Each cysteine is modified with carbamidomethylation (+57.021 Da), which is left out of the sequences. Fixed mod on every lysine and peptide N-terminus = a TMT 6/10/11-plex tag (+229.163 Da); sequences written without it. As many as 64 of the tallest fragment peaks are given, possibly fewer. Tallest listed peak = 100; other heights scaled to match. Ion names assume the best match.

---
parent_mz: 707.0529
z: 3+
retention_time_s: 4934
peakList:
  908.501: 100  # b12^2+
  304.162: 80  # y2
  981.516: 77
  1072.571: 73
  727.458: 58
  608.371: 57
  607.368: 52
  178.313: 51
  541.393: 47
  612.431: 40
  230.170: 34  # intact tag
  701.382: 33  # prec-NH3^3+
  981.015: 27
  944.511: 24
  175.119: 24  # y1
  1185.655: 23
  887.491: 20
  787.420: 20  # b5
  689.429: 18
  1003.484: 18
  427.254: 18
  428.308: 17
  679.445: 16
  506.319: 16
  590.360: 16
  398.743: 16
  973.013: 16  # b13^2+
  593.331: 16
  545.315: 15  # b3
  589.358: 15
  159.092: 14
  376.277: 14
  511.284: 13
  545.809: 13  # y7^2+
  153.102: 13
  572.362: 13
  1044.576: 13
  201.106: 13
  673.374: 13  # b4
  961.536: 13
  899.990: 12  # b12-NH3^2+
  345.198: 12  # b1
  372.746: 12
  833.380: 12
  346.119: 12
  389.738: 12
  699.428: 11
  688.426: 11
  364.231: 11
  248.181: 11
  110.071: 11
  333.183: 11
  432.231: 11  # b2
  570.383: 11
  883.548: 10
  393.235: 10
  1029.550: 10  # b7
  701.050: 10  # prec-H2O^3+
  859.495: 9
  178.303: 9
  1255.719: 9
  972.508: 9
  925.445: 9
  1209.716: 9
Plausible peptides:
  DSLQNLENSLKDER 99%
PTMs: only the fixed ones
Formula: C83[13C]8H153N23[15N]2O32
Monoisotopic mass: 2118.1323 Da
Explained intensity: 28%
Precursor neutral mass: 2118.137 Da
Order taken from the database: L6-E7, N8-D12

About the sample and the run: Derived from Arabidopsis thaliana. Experimental condition: strain: Col-4; material: seedlings; genotype: wild type; medium: half-strength Murashige and Skoog, 1% sucrose, agar; fraction: 5. Peptides were generated by digestion with trypsin. Which instrument and fragmentation? Orbitrap Fusion Lumos and HCD.